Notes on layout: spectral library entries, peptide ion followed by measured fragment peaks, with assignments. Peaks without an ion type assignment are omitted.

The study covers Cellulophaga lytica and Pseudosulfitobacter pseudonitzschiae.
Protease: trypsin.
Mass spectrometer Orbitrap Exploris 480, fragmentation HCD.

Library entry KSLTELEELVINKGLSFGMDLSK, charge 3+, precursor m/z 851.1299
120.081:82 [Imm-F]
129.102:999 [y1-H2O]
147.113:146 [y1]
201.124:113 [SL internal]
216.134:151 [b2]
234.145:296 [y2]
243.146:212 [NK internal]
329.220:73 [b3]
347.229:213 [y3]
412.257:101 [b4-H2O]
462.258:152 [y4]
465.743:70 [b8 2+]
522.288:80 [b9 2+]
559.308:92 [b5]
591.817:158 [y11 2+]
648.834:72 [y12 2+]
650.325:210 [y6]
672.395:111 [b6]
705.376:137 [y13 2+]
705.877:187 [y13 2+ M+1]
769.438:87 [b14-NH3 2+]
777.951:88 [b14 2+]
778.452:109 [b14 2+ M+1]
797.390:204 [y7]
801.441:102 [b7]
834.484:66 [b15 2+]
834.990:92 [b15 2+ M+1]
845.467:370 [p-NH3 3+]
884.421:341 [y8]
930.476:257 [b8]
997.520:290 [y9]
1043.567:426 [b9]
1054.527:757 [y10]
1103.084:84 [b20 2+]
1103.591:248 [y20-NH3 2+]
1112.094:85 [y20 2+]
1142.632:512 [b10]
1160.123:85 [y21-NH3 2+]
1182.630:152 [y11]
1183.624:174 [y11 M+1]
1203.644:113 [y22-NH3 2+]
1212.136:84 [y22 2+]
1255.717:173 [b11]
1256.711:204 [b11 M+1]
1296.668:234 [y12]
1297.668:265 [y12 M+1]
1409.765:110 [y13]
Confidence: secure

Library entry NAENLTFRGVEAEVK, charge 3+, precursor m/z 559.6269
102.055:173 [Imm-E]
120.081:58 [Imm-F]
129.102:252 [y1-H2O]
130.086:150 [y1-NH3]
147.113:389 [y1]
158.092:592 [a2]
169.061:83 [b2-NH3]
173.093:48 [AE-CO internal]
186.087:316 [b2]
187.144:147 [LT-CO internal]
201.087:62 [AE internal]
215.140:62 [LT internal]
246.181:423 [y2]
298.103:65 [b3-NH3]
315.129:131 [b3]
357.214:57 [y3-H2O]
446.263:155 [y4]
517.785:192 [y9 2+]
568.310:501 [y10 2+]
575.305:68 [y5]
624.849:251 [y11 2+]
673.363:113 [y12-NH3 2+]
681.873:819 [y12 2+]
731.391:79 [y7]
737.392:219 [y13-H2O 2+]
746.395:999 [y13 2+]
781.915:317 [y14 2+]
1135.614:60 [y10]
Confidence: secure